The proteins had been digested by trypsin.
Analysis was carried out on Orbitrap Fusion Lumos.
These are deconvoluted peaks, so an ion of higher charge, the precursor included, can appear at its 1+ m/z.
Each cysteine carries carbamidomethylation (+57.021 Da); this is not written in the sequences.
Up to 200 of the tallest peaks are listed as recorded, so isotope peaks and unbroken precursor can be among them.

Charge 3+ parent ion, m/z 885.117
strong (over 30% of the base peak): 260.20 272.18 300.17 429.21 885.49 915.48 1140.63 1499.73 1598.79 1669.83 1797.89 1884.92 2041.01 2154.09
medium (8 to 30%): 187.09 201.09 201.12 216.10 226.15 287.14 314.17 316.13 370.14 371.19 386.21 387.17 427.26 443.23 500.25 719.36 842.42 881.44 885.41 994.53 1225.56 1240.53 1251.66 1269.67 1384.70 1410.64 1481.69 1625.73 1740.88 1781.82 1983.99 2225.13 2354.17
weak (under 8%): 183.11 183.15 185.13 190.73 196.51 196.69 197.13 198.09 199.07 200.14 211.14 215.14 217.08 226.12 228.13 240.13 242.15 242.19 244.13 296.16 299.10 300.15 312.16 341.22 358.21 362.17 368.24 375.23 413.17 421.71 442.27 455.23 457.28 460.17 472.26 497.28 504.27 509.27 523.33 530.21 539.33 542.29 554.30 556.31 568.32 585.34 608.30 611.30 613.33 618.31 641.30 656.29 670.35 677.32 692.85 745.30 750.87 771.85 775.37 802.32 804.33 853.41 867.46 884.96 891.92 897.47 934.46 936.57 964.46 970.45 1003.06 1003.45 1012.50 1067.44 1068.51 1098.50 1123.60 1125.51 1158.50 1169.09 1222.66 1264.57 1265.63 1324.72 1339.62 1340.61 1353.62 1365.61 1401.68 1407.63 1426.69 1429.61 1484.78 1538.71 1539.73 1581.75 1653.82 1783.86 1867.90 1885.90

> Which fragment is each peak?
ion	m/z
y2 +IK	260.20
y3 +D	375.23
y4 +E	504.27
y5 +N	618.31
y6 +T	719.36
y8 +PV	915.48
y10 +PK	1140.63
y12(2+) +DE	692.85
y13 +D	1499.73
y14 +V	1598.79
y15 +A	1669.83
y16 +A	1740.88
y17 +G	1797.89
y18 +S	1884.92
y19 +V	1983.99
y20 +G	2041.01
y21 +L	2154.09
y22 +A	2225.13
y23 +E	2354.17
b2 +LW	300.17
b3 +E	429.21
b4 +A	500.25
b5 +L	613.33
b6 +G	670.35
y2-18	242.19
y8-18	897.47
y10-17	1123.60
y18-17	1867.90
y18-17(2+)	934.46
y20-17(2+)	1012.50
y23-17(2+)	1169.09
a2	272.18
a4	472.26
a5	585.34
VT-18 internal	183.11
AL internal	185.13
PV internal	197.13
TN-18 internal	198.09
EA internal	201.09
VT internal	201.12
TN internal	216.10
GVS-18 internal	226.12
PK internal	226.15
ALG internal	242.15
GVS internal	244.13
SGAA internal	287.14
EAL-18 internal	296.16
EAL internal	314.17
WE internal	316.13
ALGV internal	341.22
EALG internal	371.19
WEA internal	387.17
TNED internal	460.17
PKPVT internal	523.33
PVTNED internal	656.29

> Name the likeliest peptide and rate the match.
LWEALGVSGAAVDDEPKPVTNEDIK
Est. probability: 0.99

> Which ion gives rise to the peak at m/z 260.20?
m/z 260.20 = y2; the last 2 residues (IK), charge 1+.

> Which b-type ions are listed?
b2, b3, b4, b5 and b6.

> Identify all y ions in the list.
y2, y3, y4, y5, y6, y8, y10, y12, y13, y14, y15, y16, y17, y18, y19, y20, y21, y22 and y23.

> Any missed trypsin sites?
The peptide contains none.